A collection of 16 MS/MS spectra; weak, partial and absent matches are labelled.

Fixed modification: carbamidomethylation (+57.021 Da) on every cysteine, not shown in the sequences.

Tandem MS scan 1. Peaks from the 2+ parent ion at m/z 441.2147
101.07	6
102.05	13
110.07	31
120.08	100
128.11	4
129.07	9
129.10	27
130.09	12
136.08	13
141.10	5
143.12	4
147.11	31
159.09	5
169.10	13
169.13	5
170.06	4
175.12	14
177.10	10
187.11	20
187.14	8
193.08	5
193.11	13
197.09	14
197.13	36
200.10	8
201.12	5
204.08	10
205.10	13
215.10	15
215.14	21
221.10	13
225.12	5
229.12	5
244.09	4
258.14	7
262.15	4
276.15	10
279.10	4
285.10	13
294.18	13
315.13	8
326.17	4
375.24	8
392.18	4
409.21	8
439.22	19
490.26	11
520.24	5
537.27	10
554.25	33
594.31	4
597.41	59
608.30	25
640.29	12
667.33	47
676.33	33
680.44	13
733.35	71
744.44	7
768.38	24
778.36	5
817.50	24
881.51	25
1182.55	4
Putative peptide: FGGEDISR as its M+1 isotope, probability 0.99
Annotation: imm(E) (102.05) | imm(F) (120.08) | y1 (175.12) | a2 (177.10) | b2 (205.10) | internal GGE (244.09) | y2 (262.15) | y3 (375.24) | y4 (490.26) | y6 (676.33) | y7 (733.35)

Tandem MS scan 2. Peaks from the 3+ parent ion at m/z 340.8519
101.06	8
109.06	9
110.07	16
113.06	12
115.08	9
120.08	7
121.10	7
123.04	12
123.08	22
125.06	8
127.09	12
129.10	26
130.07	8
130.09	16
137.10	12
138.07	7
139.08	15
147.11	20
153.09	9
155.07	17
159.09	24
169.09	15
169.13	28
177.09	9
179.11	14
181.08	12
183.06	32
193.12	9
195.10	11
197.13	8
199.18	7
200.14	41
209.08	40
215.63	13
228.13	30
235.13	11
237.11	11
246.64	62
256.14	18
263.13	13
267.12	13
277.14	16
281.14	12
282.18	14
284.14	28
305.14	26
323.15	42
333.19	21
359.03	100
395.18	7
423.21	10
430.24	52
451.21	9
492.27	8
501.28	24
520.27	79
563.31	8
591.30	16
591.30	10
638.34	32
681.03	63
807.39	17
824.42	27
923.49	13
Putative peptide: PVWHAPWK, probability 0.99
Annotation: imm(H) (110.07) | y1-H2O (129.10) | y1-NH3 (130.09) | y1 (147.11) | imm(W) (159.09) | a2 (169.13) | b2 (197.13) | y3++ (215.63) | y2 (333.19) | internal WHA (395.18) | internal VWH (423.21) | y3 (430.24) | a4 (492.27) | y4 (501.28) | b4 (520.27) | a5 (563.31) | b5 (591.30) | y5 (638.34) | y6-NH3 (807.39) | y6 (824.42) | y7 (923.49)

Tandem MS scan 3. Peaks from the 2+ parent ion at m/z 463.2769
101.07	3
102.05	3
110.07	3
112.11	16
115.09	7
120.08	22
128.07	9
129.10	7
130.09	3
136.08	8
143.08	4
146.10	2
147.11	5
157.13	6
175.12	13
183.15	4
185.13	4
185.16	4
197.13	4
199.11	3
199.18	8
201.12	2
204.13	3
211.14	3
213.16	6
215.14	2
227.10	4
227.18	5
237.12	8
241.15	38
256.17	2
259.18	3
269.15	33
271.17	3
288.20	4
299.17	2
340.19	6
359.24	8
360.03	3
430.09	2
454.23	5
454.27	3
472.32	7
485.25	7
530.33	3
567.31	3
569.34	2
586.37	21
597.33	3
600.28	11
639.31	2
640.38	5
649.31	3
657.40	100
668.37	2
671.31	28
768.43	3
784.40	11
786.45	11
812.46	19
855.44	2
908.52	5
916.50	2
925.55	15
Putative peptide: [Delta:H(2)C(2)]-IEANLALR, probability 0.85 or something unlisted, probability 0.15
Annotation: imm(E) (102.05) | a1 (112.11) | internal LA-CO (157.13) | y1 (175.12) | internal LA (185.13) | a2 (241.15) | b2 (269.15) | y2-NH3 (271.17) | y2 (288.20) | internal ANL (299.17) | b3 (340.19) | y3 (359.24) | b4 (454.23) | prec-H2O++ (454.27) | y4 (472.32) | b5 (567.31) | y5-NH3 (569.34) | y5 (586.37) | y6-NH3 (640.38) | y6 (657.40) | y7-H2O (768.43) | y7 (786.45) | prec (925.55)

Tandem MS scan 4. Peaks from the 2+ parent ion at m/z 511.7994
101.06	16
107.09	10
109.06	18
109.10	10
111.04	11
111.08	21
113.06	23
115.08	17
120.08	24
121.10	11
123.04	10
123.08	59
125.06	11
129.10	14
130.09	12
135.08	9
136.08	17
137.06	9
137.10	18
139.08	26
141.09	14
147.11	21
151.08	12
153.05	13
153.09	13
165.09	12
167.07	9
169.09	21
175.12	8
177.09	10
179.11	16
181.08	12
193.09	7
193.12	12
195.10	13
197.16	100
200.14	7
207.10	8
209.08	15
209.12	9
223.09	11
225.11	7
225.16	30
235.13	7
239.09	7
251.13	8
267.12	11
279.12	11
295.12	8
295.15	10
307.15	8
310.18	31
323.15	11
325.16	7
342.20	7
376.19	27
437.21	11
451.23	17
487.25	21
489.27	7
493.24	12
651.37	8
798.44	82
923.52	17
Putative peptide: [Delta:H(2)C(2)]-VVFDLLYK, probability 0.65 or something unlisted, probability 0.35
Annotation: imm(F) (120.08) | y1-H2O (129.10) | y1-NH3 (130.09) | imm(Y) (136.08) | y1 (147.11) | a2 (197.16) | b2 (225.16) | y2 (310.18) | internal DLL (342.20) | internal FDL (376.19) | b4 (487.25) | internal FDLL (489.27) | y5 (651.37) | y6 (798.44)

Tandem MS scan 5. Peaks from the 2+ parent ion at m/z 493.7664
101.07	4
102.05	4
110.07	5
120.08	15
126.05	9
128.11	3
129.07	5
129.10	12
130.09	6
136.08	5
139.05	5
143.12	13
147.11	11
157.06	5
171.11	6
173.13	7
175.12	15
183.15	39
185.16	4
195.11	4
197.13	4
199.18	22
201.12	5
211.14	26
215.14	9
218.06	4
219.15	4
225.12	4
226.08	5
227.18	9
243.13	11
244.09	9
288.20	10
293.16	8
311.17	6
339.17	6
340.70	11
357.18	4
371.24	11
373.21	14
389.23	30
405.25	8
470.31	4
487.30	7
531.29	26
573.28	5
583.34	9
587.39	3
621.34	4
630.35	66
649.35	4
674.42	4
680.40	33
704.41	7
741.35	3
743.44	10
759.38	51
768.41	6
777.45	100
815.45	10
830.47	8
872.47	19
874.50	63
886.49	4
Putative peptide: [Acetyl]-GGSIVNEIR, probability 0.75 or something unlisted, probability 0.25
Annotation: imm(E) (102.05) | a2 (129.07) | b2-H2O (139.05) | b2 (157.06) | y1 (175.12) | b3-H2O (226.08) | b3 (244.09) | y2 (288.20) | b4-H2O (339.17) | b4 (357.18) | y4 (531.29) | y5 (630.35) | y6 (743.44) | y7 (830.47)

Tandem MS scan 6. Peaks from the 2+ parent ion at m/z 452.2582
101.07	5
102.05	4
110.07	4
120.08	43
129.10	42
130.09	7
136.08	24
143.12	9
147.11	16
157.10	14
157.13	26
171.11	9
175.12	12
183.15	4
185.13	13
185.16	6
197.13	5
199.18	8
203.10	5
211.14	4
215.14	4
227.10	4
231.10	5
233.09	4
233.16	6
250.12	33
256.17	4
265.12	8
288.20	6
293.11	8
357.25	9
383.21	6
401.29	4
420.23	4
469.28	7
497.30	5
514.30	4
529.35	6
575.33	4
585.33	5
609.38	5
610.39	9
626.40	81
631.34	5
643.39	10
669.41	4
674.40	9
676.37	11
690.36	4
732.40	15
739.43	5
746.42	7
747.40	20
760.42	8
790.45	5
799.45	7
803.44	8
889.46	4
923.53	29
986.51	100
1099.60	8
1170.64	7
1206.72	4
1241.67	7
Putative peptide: VAFAEPLR as its M+1 isotope, probability 0.85 or something unlisted, probability 0.15
Annotation: imm(E) (102.05) | imm(F) (120.08) | a2 (143.12) | b2 (171.11) | y1 (175.12) | y2 (288.20) | y4 (514.30) | y5 (585.33) | y6 (732.40) | y7 (803.44)

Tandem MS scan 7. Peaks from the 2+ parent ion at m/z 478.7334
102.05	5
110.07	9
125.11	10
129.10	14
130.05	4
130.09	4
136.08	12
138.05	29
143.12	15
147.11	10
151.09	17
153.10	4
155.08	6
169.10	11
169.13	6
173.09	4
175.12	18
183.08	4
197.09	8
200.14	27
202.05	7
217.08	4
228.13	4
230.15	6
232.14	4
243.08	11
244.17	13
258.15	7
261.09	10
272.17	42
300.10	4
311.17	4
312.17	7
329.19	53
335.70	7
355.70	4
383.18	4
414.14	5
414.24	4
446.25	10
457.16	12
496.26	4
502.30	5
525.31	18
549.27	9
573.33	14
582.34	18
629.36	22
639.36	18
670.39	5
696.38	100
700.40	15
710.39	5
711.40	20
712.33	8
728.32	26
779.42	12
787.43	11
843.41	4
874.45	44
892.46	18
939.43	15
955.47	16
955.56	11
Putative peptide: [Acetyl]-AM[Oxidation]GGGPVPGR, probability 0.85 or something unlisted, probability 0.15
Annotation: y1 (175.12) | b2-CH4SO (197.09) | y2 (232.14) | b2-H2O (243.08) | b2 (261.09) | b3-H2O (300.10) | internal GGPV (311.17) | y3-NH3 (312.17) | y3 (329.19) | b5-H2O (414.14) | y5 (525.31) | y6 (582.34) | y7 (639.36) | y8 (696.38) | y9-CH4SO (779.42) | y9 (843.41)

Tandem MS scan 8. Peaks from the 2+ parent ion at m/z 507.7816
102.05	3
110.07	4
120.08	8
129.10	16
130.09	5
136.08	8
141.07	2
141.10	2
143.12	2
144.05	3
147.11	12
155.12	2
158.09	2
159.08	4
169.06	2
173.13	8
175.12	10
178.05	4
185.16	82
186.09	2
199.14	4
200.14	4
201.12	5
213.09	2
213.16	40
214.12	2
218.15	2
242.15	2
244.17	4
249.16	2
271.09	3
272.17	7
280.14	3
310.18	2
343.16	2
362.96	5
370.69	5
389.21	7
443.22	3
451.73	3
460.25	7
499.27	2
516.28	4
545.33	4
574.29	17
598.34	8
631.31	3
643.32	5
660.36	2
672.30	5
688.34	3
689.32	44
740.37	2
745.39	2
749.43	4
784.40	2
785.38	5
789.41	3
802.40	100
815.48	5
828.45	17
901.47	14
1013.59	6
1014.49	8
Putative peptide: IVLN[Deamidated]NAGNAK, probability 0.98
Annotation: y1-H2O (129.10) | y1-NH3 (130.09) | y1 (147.11) | internal NA-CO (158.09) | a2 (185.16) | internal NA (186.09) | y2-H2O (200.14) | y2-NH3 (201.12) | b2 (213.16) | y2 (218.15) | internal LN[Deamidated]N (343.16) | y4 (389.21) | y5-NH3 (443.22) | y5 (460.25) | y6 (574.29) | y7-NH3 (672.30) | y7 (689.32) | y8-NH3 (785.38) | y8 (802.40) | y9 (901.47)

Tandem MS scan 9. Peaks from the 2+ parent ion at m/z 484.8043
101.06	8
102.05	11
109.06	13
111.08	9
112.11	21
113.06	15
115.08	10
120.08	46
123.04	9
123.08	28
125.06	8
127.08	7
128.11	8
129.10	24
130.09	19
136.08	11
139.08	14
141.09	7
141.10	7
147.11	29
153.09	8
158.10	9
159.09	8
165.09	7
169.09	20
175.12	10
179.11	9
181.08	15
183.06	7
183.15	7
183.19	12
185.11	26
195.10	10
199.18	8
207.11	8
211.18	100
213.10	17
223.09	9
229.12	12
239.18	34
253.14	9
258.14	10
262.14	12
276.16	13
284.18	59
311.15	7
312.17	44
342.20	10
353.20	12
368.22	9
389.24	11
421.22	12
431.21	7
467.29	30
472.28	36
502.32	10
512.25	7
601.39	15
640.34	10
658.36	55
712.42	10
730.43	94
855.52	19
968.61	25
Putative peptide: [Delta:H(2)C(2)]-IVEVLLEK, probability 0.45 or something unlisted, probability 0.55
Annotation: imm(E) (102.05) | a1 (112.11) | y1-H2O (129.10) | y1-NH3 (130.09) | y1 (147.11) | a2 (211.18) | b2 (239.18) | y2-H2O (258.14) | y2 (276.16) | internal EVL (342.20) | b3 (368.22) | y3 (389.24) | b4 (467.29) | y4 (502.32) | y5 (601.39) | y6-H2O (712.42) | y6 (730.43) | prec (968.61)

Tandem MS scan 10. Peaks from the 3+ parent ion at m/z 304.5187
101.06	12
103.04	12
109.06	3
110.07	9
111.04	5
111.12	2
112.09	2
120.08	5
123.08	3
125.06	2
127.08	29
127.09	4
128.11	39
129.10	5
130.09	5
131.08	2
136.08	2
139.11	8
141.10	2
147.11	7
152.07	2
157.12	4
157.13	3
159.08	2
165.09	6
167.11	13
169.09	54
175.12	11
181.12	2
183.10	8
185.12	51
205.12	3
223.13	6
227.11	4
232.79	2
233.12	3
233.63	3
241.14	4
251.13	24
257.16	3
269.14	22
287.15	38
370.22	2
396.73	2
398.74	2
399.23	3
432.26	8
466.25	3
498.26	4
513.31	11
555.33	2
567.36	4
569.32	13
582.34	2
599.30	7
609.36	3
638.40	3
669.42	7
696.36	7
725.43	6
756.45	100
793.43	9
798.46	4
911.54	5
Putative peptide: [Acetyl]-LSRPLQR, probability 0.25 or something unlisted, probability 0.75
Annotation: imm(R-NH3) (112.09) | a1 (128.11) | y1 (175.12) | y4++ (257.16) | y6-NH3++ (370.22) | b3 (399.23) | y4 (513.31) | y5 (669.42) | y6 (756.45) | prec (911.54)

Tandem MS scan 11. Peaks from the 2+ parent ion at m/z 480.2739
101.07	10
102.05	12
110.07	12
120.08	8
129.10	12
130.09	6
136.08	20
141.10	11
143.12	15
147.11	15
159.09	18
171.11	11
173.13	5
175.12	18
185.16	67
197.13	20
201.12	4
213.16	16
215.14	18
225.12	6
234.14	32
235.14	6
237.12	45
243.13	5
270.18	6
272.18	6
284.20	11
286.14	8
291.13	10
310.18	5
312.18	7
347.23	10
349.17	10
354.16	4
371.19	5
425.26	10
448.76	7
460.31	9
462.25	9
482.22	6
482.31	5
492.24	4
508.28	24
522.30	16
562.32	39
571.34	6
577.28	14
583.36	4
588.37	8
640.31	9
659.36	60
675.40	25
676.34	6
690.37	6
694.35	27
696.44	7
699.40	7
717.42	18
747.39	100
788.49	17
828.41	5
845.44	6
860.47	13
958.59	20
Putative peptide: ELEQLLSK, probability 0.90
Annotation: imm(Q) (101.07) | a1 (102.05) | y1-H2O (129.10) | y1-NH3 (130.09) | y1 (147.11) | a2 (215.14) | b2-H2O (225.12) | y2 (234.14) | b2 (243.13) | y3 (347.23) | b3-H2O (354.16) | y4 (460.31) | b4-H2O (482.22) | y5-NH3 (571.34) | y5 (588.37) | y6-H2O (699.40) | y6 (717.42)

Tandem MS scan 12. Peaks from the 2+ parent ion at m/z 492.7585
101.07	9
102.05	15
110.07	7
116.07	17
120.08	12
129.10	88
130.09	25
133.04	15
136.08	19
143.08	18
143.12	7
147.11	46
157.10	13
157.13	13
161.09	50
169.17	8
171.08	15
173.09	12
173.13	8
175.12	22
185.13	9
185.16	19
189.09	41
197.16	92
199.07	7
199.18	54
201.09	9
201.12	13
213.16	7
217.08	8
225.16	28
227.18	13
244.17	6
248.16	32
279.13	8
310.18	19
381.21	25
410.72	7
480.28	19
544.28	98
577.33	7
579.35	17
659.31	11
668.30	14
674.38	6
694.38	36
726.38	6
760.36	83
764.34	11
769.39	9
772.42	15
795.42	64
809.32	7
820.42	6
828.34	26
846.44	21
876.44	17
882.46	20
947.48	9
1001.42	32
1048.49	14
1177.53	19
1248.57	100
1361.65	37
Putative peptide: TSTDVVAYK as its M+1 isotope, probability 0.99
Annotation: y1-H2O (129.10) | y1-NH3 (130.09) | imm(Y) (136.08) | y1 (147.11) | a2 (161.09) | b2-H2O (171.08) | b2 (189.09) | y2 (310.18) | y3 (381.21) | y4 (480.28) | y5 (579.35) | y6 (694.38) | y7 (795.42) | y8 (882.46)

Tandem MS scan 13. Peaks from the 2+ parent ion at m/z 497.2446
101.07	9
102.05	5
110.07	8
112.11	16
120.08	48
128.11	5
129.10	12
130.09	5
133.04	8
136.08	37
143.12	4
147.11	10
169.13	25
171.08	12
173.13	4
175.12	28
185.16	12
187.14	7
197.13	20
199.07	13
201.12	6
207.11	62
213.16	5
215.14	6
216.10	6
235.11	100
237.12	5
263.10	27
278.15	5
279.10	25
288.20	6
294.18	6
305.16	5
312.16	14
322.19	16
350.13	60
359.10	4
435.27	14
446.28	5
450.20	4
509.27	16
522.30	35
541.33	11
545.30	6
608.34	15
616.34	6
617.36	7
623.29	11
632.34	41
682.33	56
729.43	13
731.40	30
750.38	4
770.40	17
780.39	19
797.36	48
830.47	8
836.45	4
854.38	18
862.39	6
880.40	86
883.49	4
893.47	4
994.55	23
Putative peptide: [Delta:H(2)C(2)]-LGDCSIFR, probability 0.60 or something unlisted, probability 0.40
Annotation: a1 (112.11) | imm(F) (120.08) | imm(C(cam)) (133.04) | a2 (169.13) | y1 (175.12) | b2 (197.13) | y2-NH3 (305.16) | b3 (312.16) | y2 (322.19) | y3 (435.27) | y4 (522.30) | y5 (682.33) | y6 (797.36) | y7 (854.38)

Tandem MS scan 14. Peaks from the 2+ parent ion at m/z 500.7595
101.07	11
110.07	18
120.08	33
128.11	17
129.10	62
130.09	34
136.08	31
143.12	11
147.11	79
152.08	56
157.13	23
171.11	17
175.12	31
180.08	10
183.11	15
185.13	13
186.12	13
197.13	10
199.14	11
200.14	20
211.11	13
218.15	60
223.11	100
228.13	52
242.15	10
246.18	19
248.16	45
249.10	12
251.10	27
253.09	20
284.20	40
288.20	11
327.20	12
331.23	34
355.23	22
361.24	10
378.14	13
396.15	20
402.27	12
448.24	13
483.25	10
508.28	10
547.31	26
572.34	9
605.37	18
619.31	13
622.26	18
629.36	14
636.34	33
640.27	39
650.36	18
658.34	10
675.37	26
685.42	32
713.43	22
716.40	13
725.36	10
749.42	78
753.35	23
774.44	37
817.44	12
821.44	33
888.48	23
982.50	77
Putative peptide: [Acetyl]-HSEPFITK, probability 0.90
Annotation: imm(H) (110.07) | imm(F) (120.08) | y1-H2O (129.10) | y1-NH3 (130.09) | y1 (147.11) | a1 (152.08) | b1 (180.08) | y2 (248.16) | b2-H2O (249.10) | y3 (361.24) | b3-H2O (378.14) | b3 (396.15) | y5 (605.37) | b5-H2O (622.26) | b5 (640.27) | y6-H2O (716.40) | a6 (725.36) | b6 (753.35) | y7 (821.44)

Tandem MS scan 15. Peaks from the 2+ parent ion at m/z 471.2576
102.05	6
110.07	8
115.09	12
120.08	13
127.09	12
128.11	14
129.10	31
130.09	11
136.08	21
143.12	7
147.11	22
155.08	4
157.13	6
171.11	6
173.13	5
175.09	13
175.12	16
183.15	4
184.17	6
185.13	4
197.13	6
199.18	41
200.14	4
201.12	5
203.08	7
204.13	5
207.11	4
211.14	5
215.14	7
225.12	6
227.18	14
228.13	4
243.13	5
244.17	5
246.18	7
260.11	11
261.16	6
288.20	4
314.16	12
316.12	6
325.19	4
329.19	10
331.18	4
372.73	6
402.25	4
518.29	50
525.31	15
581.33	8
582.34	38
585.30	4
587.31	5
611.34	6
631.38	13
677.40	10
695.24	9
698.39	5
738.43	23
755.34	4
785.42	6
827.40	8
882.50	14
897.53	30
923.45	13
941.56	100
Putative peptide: AMGVGPVPGR as its M+1 isotope, probability 0.99
Annotation: a2 (175.09) | y1 (175.12) | b2 (203.08) | b3 (260.11) | y3 (329.19) | y5 (525.31) | y6 (582.34) | y8 (738.43)

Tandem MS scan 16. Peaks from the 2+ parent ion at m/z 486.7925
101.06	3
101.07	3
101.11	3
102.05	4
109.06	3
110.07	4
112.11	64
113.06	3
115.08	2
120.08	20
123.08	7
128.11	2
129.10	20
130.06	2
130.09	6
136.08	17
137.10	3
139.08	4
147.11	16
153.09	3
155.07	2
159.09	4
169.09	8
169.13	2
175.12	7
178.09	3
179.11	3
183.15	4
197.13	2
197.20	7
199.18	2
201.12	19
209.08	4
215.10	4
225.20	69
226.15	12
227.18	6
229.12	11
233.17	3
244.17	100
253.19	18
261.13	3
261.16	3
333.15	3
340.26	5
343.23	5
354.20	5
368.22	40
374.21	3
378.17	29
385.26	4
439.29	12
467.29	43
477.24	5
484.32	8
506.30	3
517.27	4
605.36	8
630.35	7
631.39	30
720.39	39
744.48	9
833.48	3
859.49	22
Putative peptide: [Delta:H(2)C(2)]-ILDVYVPK, probability 0.90
Annotation: imm(K) (101.11) | a1 (112.11) | y1-H2O (129.10) | y1-NH3 (130.09) | imm(Y) (136.08) | y1 (147.11) | internal VP-CO (169.13) | internal VP (197.13) | internal LD-CO (201.12) | internal DV (215.10) | a2 (225.20) | y2-H2O (226.15) | internal LD (229.12) | y2 (244.17) | b2 (253.19) | y3 (343.23) | b3 (368.22) | internal DVY (378.17) | a4 (439.29) | b4 (467.29) | internal DVYV (477.24) | y4 (506.30) | y5 (605.36) | b5 (630.35) | y6 (720.39) | y7 (833.48)

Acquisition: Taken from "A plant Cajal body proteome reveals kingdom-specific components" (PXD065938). The sample was obtained from Nicotiana benthamiana. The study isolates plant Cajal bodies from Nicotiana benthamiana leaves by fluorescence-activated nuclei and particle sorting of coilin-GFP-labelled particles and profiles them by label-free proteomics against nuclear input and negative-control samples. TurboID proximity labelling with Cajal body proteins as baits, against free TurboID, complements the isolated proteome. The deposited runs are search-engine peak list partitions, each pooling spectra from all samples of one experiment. Proteins were subjected to digestion with trypsin. Note that fragments of known charge are reported as if singly charged.